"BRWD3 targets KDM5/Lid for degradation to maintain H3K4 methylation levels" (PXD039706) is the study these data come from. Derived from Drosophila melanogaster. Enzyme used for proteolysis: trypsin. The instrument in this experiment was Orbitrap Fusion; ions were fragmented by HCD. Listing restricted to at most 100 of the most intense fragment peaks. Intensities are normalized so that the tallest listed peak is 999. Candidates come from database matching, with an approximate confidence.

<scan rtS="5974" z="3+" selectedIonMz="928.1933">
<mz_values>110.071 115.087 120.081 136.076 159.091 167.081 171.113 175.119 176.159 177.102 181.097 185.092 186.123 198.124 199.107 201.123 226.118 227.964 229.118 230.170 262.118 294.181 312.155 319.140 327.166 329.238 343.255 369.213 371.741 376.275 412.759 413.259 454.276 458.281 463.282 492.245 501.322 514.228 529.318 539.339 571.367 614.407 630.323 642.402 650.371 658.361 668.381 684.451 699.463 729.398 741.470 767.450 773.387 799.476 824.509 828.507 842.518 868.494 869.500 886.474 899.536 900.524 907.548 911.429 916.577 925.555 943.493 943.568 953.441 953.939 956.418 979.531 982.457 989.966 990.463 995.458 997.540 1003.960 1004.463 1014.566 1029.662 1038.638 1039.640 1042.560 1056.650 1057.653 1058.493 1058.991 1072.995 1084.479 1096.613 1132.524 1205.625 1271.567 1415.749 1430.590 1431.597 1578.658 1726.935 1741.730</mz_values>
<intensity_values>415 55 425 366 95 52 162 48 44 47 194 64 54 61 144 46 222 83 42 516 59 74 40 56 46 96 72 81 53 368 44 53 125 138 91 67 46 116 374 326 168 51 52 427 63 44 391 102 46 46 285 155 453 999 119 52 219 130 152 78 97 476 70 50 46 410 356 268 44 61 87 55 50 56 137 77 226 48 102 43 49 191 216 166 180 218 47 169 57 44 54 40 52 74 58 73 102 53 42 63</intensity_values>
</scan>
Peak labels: y1 at 376.275, y2 at 539.339, y3 at 668.381, y4 at 767.450, y5 at 868.494, y6 at 997.540, y7 at 1096.613, b1 at 343.255, b3 at 529.318, b4 at 642.402, b5 at 741.470, b6 at 842.518, b7 at 943.568, b8 at 1056.650, y3-H2O at 650.371, y6-H2O at 979.531, b6-H2O at 824.509, b7-H2O at 925.555, b8-H2O at 1038.638, a3 at 501.322, a4 at 614.407, internal GFN at 319.140, internal PTIG at 369.213, internal PTIGFN at 630.323, imm F at 120.081, imm Y at 136.076, cleaved tag at 230.170, y5 isotope at 869.500, b8-H2O isotope at 1039.640, b8 isotope at 1057.653
Shortlist: {"(+229.16)-LGEIVTTIPTIGFNVETVEYK(+229.16) isolated at M+1": "80%", "(+229.16)-LGEIVTTIPTIGFN(+0.98)VETVEYK(+229.16)": "10%"}
Neutral mass: 2781.558 Da (M+1 peak)